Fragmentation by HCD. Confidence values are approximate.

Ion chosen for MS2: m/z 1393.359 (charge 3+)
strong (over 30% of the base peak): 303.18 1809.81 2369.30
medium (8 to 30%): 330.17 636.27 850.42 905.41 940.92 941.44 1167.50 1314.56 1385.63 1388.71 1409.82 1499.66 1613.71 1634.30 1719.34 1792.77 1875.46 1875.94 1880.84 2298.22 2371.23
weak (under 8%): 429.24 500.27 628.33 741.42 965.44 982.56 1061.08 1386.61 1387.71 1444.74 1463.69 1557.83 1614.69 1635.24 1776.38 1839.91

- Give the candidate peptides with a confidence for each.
  TDLVAQLGLASALRPDGEYTLLAPVNNAFSDDTLSMDQR
Probability: 99%
Runners-up: none found

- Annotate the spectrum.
  y_2 303.18, b_3 330.17, b_4 429.24, b_5 500.27, b_6 628.33, y_5 636.27, b_7 741.42, y_7 850.42, y_16^2+ 905.41, y_17^2+ 940.92, y_8 965.44, b_10 982.56, y_10 1167.50, y_11 1314.56, y_12 1385.63, p-NH3^3+ 1387.71, b_27-NH3^2+ 1388.71, b_14 1409.82, y_13 1499.66, y_14 1613.71, y_30^2+ 1634.30, y_32^2+ 1719.34, y_16-NH3 1792.77, y_16 1809.81, y_34^2+ 1839.91, y_17 1880.84, b_22 2298.22, b_23 2369.30

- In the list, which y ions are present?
  y2, y5, y7, y8, y10, y11, y12, y13, y14, y16, y17, y30, y32 and y34.

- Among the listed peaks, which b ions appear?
  b3, b4, b5, b6, b7, b10, b14, b22 and b23.

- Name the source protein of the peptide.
  Periostin (POSTN, Q15063), residues 385 to 423.